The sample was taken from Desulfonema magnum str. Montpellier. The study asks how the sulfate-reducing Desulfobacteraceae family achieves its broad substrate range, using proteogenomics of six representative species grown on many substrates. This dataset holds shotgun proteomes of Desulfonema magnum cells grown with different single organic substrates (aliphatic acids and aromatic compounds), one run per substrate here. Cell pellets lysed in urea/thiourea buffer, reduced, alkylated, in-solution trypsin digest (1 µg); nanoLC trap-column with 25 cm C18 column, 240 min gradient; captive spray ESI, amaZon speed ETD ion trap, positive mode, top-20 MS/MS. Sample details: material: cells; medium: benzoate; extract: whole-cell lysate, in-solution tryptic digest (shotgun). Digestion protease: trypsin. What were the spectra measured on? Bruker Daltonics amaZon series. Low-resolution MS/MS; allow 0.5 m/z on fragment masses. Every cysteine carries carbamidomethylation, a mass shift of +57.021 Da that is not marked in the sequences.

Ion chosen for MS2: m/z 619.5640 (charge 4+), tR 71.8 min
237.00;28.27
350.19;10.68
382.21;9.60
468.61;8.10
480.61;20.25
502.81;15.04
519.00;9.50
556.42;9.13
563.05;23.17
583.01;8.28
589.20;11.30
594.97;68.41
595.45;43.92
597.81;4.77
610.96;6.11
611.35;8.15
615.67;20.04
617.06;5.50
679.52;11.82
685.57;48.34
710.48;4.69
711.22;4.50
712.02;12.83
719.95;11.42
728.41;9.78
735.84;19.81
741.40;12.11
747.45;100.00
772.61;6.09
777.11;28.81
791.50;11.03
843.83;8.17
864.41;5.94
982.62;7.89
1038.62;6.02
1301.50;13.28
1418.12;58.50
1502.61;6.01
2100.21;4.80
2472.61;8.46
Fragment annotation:
502.81	y8 2+
1301.50	y10 +CH
719.95	y11 2+ +H
480.61	y11 3+
685.57	y16 3+
747.45	y18 3+ +IA
237.00	b2 +VH
350.19	b3 +I
791.50	b7
556.42	y13-H2O 3+
519.00	b9 2+ or y12 3+
741.40	y18-H2O 3+ or y18-NH3 3+
777.11	b19 3+ or y12 2+
Sequence: VHIAPCIMDHCHYKEPIINK
Reliability: very likely
Elemental formula: C109H171N31O29S3; Calculated monoisotopic mass: 2474.2021 Da; Precursor error: +10.0 ppm; Explained intensity: 45%; Cleavages seen: 7 of 19; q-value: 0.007; From protein: CGGC domain-containing protein (dnm_011430, A0A975GLT2); Residues: 79-98; Taxon: Desulfonema magnum; Measured neutral mass: 2474.227 Da